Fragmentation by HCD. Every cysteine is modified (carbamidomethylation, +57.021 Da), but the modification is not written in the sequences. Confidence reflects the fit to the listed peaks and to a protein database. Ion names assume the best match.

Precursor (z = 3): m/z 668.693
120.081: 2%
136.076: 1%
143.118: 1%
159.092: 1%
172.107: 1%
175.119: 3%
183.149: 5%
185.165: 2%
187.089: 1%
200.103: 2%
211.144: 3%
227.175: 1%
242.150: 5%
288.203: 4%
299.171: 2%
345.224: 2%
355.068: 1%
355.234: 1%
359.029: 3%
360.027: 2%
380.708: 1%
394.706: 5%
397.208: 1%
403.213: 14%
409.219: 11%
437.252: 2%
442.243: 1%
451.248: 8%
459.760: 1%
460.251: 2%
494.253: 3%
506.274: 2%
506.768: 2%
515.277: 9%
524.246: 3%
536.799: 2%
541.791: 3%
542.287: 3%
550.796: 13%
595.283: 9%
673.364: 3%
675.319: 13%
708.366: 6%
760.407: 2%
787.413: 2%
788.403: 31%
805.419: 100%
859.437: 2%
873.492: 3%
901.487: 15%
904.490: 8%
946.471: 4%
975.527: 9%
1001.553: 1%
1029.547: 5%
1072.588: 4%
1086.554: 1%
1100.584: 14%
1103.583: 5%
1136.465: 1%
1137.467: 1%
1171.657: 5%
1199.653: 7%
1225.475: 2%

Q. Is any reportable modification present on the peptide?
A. Modifications to report: none.

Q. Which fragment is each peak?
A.
ion	m/z
y1	175.12
y3	409.22
y4	524.25
y5	595.28
y6	708.37
y7	805.42
y7++	403.21
y8	904.49
y9	975.53
y10	1103.58
b6	675.32
b7	788.40
b7++	394.71
b8	901.49
b8++	451.25
b9	1029.55
b9++	515.28
b10	1100.58
b10++	550.80
b11	1199.65
y7-H2O	787.41
y10-NH3	1086.55
b8-H2O++	442.24
b9-H2O++	506.27
b9-NH3++	506.77
b10-H2O++	541.79
b10-NH3++	542.29
a7	760.41
a8	873.49
a9	1001.55
a10	1072.59
a11	1171.66
QA-CO internal	172.11
PL-CO internal	183.15
QA internal	200.10
PL internal	211.14
LL internal	227.18
LQ internal	242.15
QAV internal	299.17
LLQ internal	355.23
PLAD internal	397.21
Imm-F	120.08

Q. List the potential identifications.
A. RQGFGELLQAVPLADSFR, high

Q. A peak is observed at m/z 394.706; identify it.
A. The ion b7++ accounts for m/z 394.706: the first 7 residues (RQGFGEL), charge 2+.